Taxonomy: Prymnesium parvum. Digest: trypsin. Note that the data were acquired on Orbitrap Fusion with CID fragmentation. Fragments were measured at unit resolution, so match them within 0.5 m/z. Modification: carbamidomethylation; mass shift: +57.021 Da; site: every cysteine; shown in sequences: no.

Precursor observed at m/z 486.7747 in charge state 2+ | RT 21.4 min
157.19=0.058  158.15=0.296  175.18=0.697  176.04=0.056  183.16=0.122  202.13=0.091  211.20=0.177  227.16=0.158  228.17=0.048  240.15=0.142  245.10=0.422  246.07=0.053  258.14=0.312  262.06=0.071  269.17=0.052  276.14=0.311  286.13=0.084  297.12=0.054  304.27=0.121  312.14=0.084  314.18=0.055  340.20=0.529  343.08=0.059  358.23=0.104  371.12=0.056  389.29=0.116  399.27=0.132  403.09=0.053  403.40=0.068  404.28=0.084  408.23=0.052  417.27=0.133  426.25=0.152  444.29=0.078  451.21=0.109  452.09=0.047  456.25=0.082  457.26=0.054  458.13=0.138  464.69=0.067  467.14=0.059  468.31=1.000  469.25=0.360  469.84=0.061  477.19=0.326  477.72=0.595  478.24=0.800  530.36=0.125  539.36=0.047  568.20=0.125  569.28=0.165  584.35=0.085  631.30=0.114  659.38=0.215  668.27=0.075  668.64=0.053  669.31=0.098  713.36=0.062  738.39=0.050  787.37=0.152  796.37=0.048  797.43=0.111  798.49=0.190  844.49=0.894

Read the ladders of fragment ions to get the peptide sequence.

A precursor at m/z 486.7747 with charge 2+ means a neutral mass of 971.535 Da.

y series from the C-terminal end, starting value H2O + H+ (19.018):
y1 175.18: +156.16 = R
y2 304.27: +129.09 = E
y3 417.27: +113.00 = L/I
y4 530.36: +113.09 = L/I
y5 659.38: +129.02 = E
y6 787.37: +127.99 = K/Q
y7 844.49: +57.12 = G
Spacing between the final y ion and MH+: 128.05 = K/Q

From a start of one proton (1.007), the b ions read from the N-terminal end:
b 314.18: +313.17 = residues left unassigned
b 669.31: +355.13 = residues left unassigned
b 798.49: +129.18 = E
How far from the last b ion to MH+ minus water? 156.04 = R

This spectrum was matched to KGQELLER, which has a computed mass of 971.540 Da. These steps cannot tell L from I or K from Q.

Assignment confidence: 99%
Fragment assignments:
y1	175.18
y2	304.27
y3	417.27
y4	530.36
y5	659.38
y6	787.37
y7	844.49
b3	314.18
b6	669.31
b7	798.49
y1-H2O	157.19
y3-H2O	399.27
b3-NH3	297.12
b4-NH3	426.25
b5-NH3	539.36
a2 or y1-NH3	158.15
a3 or y2-H2O	286.13
precursor-H2O 2+	478.24